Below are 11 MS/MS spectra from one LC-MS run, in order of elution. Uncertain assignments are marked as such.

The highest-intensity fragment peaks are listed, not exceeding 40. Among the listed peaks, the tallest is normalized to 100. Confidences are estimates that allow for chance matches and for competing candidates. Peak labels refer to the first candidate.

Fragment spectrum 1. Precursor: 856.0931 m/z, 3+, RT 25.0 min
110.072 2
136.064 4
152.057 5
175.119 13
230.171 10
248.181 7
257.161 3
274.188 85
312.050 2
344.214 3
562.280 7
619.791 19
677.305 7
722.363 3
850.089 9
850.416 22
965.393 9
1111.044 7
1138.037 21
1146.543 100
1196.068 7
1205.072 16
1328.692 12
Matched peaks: 175.119 = y1 +R; 274.188 = y2 +V; 562.280 = y9^2; 619.791 = y10^2 +D; 677.305 = y11^2 +D; 344.214 = b1 +[TMT6plex]-N; 1328.692 = b7; 722.363 = b8^2 +D; 257.161 = y2-17; 1138.037 = b15-18^2; 850.089 = precursor-18^3; 850.416 = precursor-17^3; 230.171 = whole tag
Proposed peptide: [TMT6plex]-NFSYK[TMT6plex]DDDRYEQASDVR
Estimated confidence: 0.90
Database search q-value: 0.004
Source protein: Transcription initiation factor TFIID subunit 4 (TAF4, O00268)
Order not shown by the fragments: F2-D6, R9-D15

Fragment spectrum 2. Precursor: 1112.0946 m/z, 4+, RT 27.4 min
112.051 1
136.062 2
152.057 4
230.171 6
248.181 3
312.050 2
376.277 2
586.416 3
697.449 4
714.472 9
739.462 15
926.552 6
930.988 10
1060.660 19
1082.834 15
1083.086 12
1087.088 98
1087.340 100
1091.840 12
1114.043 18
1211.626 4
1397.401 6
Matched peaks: 376.277 = y1 +K[+229.1629]; 586.416 = y3 +PL; 714.472 = y4 +Q; 926.552 = y6 +PD; 739.462 = y9^2 +PPK[+229.1629]; 1060.660 = y13^2; 930.988 = b12^2; 697.449 = y4-17; 230.171 = whole tag
Proposed peptide: [+229.1629]-SLENETLNK[+229.1629]EEDC[+58.0055]HS[+79.9663]PTSK[+229.1629]PPK[+229.1629]PDQPLK[+229.1629]
Estimated confidence: 0.75
Competing matches: [+229.1629]-S[+79.9663]LENETLNK[+229.1629]EEDC[+58.0055]HSPTSK[+229.1629]PPK[+229.1629]PDQPLK[+229.1629] (0.10)
Source protein: Eukaryotic translation initiation factor 4B (EIF4B, P23588)

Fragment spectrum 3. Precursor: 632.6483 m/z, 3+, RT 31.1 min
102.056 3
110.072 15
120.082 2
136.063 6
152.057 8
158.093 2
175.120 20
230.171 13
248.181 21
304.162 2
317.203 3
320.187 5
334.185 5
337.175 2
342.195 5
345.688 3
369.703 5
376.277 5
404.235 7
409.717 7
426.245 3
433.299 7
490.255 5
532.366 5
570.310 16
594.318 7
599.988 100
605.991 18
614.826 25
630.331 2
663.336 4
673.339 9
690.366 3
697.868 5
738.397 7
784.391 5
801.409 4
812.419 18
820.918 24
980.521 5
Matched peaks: 175.120 = y1 +R; 690.366 = y5; 345.688 = y5^2; 409.717 = y6^2 +Q; 614.826 = y10^2; 317.203 = b1 +[TMT6plex]-S; 404.235 = b2 +S; 158.093 = y1-17; 673.339 = y5-17; 337.175 = y5-17^2; 801.409 = y6-17; 697.868 = y12-98^2; 570.310 = b4-98; 738.397 = b6-98; 980.521 = b8-98; 812.419 = b13-98^2; 599.988 = precursor-98^3; 102.056 = immonium E; 120.082 = immonium F; 230.171 = whole tag
Proposed peptide: [TMT6plex]-SSPS[Phospho]PALEQPFRDR
Estimated confidence: 0.98
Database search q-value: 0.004
Source protein: Synergin gamma (SYNRG, Q9UMZ2)
Order not shown by the fragments: P3-S4, P5-E8, P10-D13

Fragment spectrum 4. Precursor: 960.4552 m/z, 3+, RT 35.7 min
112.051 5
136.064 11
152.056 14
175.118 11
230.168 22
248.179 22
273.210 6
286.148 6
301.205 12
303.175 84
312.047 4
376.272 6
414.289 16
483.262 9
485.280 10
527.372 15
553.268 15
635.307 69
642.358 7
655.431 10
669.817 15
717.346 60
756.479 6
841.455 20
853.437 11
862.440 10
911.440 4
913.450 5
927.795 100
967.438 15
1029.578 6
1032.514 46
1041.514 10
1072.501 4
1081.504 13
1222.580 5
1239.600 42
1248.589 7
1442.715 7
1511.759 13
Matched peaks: 175.118 = y1 +R; 303.175 = y2 +Q; 717.346 = y6; 635.307 = y11^2; 301.205 = b1 +[+229.1629]-A; 414.289 = b2 +L; 527.372 = b3 +I; 655.431 = b4 +Q; 756.479 = b5 +T; 286.148 = y2-17; 669.817 = y12-98^2; 273.210 = a1; 927.795 = precursor-98^3; 553.268 = PPRSD internal; 230.168 = whole tag
Proposed peptide: [+229.1629]-ALIQTC[+58.0055]LNSPDS[+79.9663]PPRSDPTTDQR
Estimated confidence: 0.85
Source protein: Serum response factor (SRF, P11831)

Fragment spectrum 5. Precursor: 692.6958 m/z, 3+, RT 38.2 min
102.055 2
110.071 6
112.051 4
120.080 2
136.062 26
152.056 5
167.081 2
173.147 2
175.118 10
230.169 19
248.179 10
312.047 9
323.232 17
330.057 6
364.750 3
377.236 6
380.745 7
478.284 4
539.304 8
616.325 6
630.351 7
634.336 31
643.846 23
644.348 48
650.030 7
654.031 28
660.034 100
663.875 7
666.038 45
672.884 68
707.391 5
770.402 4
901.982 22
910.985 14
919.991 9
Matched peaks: 175.118 = y1 +R; 323.232 = y3^2 +LK[TMT6plex]; 380.745 = y4^2 +D; 539.304 = y7^2 +STE; 672.884 = y10^2 +PGL; 377.236 = b1 +[TMT6plex]-F; 478.284 = b2 +T; 663.875 = y10-18^2; 707.391 = y11-98^2; 634.336 = b4-98; 660.034 = precursor-98^3; 102.055 = immonium E; 120.080 = immonium F; 230.169 = whole tag
Proposed peptide: [TMT6plex]-FTSS[Phospho]PGLSTEDLK[TMT6plex]R
Estimated confidence: 0.95
Source protein: Peripheral plasma membrane protein CASK (CASK, O14936)
Order not shown by the fragments: S3-S4, P5-L7, S8-E10, L12-K13

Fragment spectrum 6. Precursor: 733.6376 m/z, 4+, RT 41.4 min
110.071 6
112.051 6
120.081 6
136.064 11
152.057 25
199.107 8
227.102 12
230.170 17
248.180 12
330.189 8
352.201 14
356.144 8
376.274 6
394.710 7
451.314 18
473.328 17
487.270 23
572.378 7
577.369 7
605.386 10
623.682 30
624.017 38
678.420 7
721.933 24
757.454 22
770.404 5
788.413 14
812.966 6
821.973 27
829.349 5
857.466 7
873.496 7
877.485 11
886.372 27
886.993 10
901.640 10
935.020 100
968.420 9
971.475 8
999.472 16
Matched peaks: 376.274 = y1 +K[TMT6plex]; 473.328 = y2 +P; 451.314 = y4^2 +AK[TMT6plex]; 572.378 = y6^2 +LE; 999.472 = b7; 487.270 = b3-98; 788.413 = b6-98; 971.475 = a7; 120.081 = immonium F; 230.170 = whole tag
Proposed peptide: [TMT6plex]-STS[Phospho]PFGIPEEASEM[Oxidation]LEAK[TMT6plex]PK[TMT6plex]
Estimated confidence: 0.70
Competing matches: [TMT6plex]-S[Phospho]TSPFGIPEEASEM[Oxidation]LEAK[TMT6plex]PK[TMT6plex] (0.10); [TMT6plex]-ST[Phospho]SPFGIPEEASEM[Oxidation]LEAK[TMT6plex]PK[TMT6plex] (0.10)
Source protein: G-protein coupled receptor-associated sorting protein 2 (GPRASP2, Q96D09)

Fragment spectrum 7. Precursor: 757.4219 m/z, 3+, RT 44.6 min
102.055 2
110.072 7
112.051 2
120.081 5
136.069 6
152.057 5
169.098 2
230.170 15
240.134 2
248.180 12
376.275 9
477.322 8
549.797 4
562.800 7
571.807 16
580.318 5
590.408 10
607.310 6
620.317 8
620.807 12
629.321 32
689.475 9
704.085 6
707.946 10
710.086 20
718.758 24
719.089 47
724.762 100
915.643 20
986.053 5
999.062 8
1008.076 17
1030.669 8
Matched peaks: 376.275 = y1 +K[TMT6plex]; 477.322 = y2 +T; 590.408 = y3 +L; 689.475 = y4 +V; 915.643 = y6 +II; 1030.669 = y7 +D; 707.946 = y10^2 +RLD; 571.807 = b8-98^2; 629.321 = b9-98^2; 724.762 = precursor-98^3; 230.170 = whole tag
Proposed peptide: [TMT6plex]-S[Phospho]TSRDRLDDIIVLTK[TMT6plex]
Estimated confidence: 0.60
Competing matches: [TMT6plex]-STS[Phospho]RDRLDDIIVLTK[TMT6plex] (0.25); [TMT6plex]-ST[Phospho]SRDRLDDIIVLTK[TMT6plex] (0.15)
Source protein: LysM and putative peptidoglycan-binding domain-containing protein 3 (LYSMD3, Q7Z3D4)

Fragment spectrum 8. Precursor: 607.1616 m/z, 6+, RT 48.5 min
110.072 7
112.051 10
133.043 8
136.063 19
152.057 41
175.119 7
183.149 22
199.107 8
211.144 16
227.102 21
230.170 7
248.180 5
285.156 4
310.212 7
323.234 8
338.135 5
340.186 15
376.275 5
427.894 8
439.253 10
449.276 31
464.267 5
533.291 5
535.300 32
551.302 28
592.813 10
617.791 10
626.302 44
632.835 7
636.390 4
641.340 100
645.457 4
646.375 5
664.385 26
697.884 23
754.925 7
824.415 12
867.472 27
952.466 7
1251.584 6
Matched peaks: no assignments
Proposed peptide: no peptide assigned

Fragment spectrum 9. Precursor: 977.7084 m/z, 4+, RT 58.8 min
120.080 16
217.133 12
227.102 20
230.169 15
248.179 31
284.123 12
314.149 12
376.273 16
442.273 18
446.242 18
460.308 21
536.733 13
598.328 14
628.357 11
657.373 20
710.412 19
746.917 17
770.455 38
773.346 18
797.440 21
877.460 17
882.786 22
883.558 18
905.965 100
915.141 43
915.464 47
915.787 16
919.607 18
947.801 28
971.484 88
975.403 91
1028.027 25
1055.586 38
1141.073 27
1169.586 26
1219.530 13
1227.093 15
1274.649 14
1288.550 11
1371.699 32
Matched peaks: 376.273 = y1 +K[+229.1629]; 919.607 = y3 +WK[+229.1629]; 460.308 = y3^2; 446.242 = b2 +[+229.1629]-SE; 773.346 = b5 +PDD; 975.403 = b7 +SD; 1219.530 = b9 +PF; 1288.550 = b10-18; 284.123 = GPE internal; 120.080 = immonium F; 230.169 = whole tag
Proposed peptide: [+229.1629]-SEPDDSDPFSFDGPEIMGC[+58.0055]TGC[+58.0055]QIDWK[+229.1629]K[+229.1629]
Estimated confidence: 0.60

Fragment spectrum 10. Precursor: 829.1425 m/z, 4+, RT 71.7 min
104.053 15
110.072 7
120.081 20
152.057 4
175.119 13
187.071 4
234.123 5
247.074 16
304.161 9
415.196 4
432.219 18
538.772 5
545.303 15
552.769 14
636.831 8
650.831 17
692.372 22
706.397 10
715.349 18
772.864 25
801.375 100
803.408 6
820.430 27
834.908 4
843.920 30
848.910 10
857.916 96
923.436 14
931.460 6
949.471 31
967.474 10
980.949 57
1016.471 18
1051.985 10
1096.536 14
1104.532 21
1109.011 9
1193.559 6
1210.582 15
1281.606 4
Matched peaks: 175.119 = y1 +R; 304.161 = y2 +E; 432.219 = y3 +Q; 545.303 = y4 +L; 692.372 = y5 +F; 820.430 = y6 +Q; 949.471 = y7 +E; 1096.536 = y8 +F; 1210.582 = y9 +N; 706.397 = b4; 415.196 = y3-17; 803.408 = y6-17; 931.460 = y7-18; 1193.559 = y9-17; 104.053 = immonium M; 110.072 = immonium H; 120.081 = immonium F
Proposed peptide: [+229.1629]-FTLDC[+58.0055]THPVEDGIMDAANFEQFLQER
Estimated confidence: 0.90
Source protein: Large ribosomal subunit protein eL22 (RPL22, P35268)

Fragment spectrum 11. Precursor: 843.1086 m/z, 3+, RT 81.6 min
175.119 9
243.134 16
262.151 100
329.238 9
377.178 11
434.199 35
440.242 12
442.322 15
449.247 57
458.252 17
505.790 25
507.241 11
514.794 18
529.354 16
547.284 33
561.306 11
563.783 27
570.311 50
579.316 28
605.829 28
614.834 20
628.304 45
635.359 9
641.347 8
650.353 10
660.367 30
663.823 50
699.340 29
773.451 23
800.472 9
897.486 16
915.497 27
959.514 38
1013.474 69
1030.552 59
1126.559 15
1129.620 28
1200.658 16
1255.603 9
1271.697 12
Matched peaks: 175.119 = y1 +R; 262.151 = y2 +S; 377.178 = y3 +D; 434.199 = y4 +G; 547.284 = y5 +L; 660.367 = y6 +L; 773.451 = y7 +L; 959.514 = y9 +DA; 1030.552 = y10 +A; 1129.620 = y11 +V; 1200.658 = y12 +A; 1271.697 = y13 +A; 329.238 = b1 +[TMT6plex]-V; 442.322 = b2 +L; 529.354 = b3 +S; 1013.474 = b7; 1126.559 = b8 +L; 1255.603 = b9 +E; 800.472 = b6-98; 915.497 = b7-98; 243.134 = LE internal
Proposed peptide: [TMT6plex]-VLSTS[Phospho]TDLEAAVADALLLGDSR selected as M+1
Estimated confidence: 0.90
Order not shown by the fragments: T4-D7, D14-A15

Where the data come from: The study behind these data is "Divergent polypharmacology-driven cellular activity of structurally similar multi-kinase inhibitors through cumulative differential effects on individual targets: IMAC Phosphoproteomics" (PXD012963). Sample from Homo sapiens. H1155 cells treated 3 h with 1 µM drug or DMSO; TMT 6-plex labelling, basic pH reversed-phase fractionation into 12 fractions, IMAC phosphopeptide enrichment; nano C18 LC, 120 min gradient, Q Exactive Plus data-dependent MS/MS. The sample: strain: NCI-H1155; material: cells; health: lung cancer cell line; dose: 1 µM; time: 3 h; extract: IMAC phosphopeptide enrichment; tmt channels: DMSO vehicle, foretinib, cabozantinib (duplicates each). Peptides were generated by digestion with trypsin.